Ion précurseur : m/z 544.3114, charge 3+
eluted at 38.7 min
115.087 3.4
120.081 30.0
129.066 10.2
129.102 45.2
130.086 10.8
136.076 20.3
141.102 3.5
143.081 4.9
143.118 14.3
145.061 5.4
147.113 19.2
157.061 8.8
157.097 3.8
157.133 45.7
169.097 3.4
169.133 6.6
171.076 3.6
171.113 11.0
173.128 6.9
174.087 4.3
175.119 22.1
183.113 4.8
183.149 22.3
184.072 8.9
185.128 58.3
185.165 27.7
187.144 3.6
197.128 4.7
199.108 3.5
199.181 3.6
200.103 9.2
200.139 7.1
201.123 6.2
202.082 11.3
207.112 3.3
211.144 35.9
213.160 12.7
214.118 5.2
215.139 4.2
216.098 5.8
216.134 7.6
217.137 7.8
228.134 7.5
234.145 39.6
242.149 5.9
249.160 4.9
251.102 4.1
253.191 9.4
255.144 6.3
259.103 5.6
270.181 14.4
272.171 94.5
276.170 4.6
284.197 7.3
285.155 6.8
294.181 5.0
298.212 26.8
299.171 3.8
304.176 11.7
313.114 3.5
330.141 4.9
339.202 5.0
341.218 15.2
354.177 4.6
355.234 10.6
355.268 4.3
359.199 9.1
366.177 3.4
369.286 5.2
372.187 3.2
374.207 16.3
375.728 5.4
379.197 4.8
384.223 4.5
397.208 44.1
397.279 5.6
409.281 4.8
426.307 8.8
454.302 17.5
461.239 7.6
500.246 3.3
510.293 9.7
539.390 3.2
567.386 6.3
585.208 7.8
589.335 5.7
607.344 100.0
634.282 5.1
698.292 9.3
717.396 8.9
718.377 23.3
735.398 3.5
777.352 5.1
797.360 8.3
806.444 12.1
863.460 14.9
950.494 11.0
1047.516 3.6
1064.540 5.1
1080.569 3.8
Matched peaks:
129.066  int. GA
129.102  y1-H2O
130.086  y1-NH3
136.076  Y immonium
143.118  int. GL-CO
145.061  int. SG
147.113  y1
157.097  int. VG
157.133  a2
171.113  int. GL
174.087  int. NS-CO
183.149  int. PL-CO
184.072  int. NS-H2O
185.128  b2
185.165  int. IV-CO
199.108  y3^2+
200.103  int. AQ
200.139  int. LN-CO
202.082  int. NS
211.144  int. PL
213.160  int. IV
216.098  int. SGA
216.134  y2-H2O
228.134  int. LN
234.145  y2
251.102  int. YS
259.103  int. NSG
270.181  int. IVG
284.197  int. AIV
285.155  int. GLN
298.212  b3
304.176  y5^2+
330.141  int. NSGA
339.202  int. QPL
341.218  int. AIVG
354.177  int. GAQP
359.199  y6-H2O^2+
369.286  a4
372.187  int. GLNS
374.207  int. PLY
379.197  y3-H2O
384.223  int. VGLN
397.208  y3
397.279  b4
426.307  a5
454.302  b5
461.239  int. PLYS
510.293  y4
539.390  a6
567.386  b6
589.335  y5-H2O
607.344  y5
717.396  y6-H2O
718.377  y6-NH3
735.398  y6
806.444  y7
863.460  y8
950.494  y9
1047.516  y10-NH3
1064.540  y10
Proposed peptide: LAIVGLNSGAQPLYSK (confidence 99%)
Modifications: none | Calculated mass: 1629.9090 Da | Explained intensity: 72% | Bonds covered: 14 of 15 | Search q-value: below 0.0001 | Taxon: Aliivibrio salmonicida | Neutral mass: 1629.912 Da | Order not fixed by the main ion series: L1-A2

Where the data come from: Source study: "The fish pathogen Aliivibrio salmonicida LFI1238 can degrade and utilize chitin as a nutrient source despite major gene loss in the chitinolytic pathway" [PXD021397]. Sample species: Aliivibrio salmonicida LFI1238. Recorded for this sample: strain: LFI1238; medium: minimal medium with 1% beta-chitin as sole carbon source; time: mid-exponential phase. Digestion: trypsin. MS instrument: Q Exactive | fragmentation: HCD.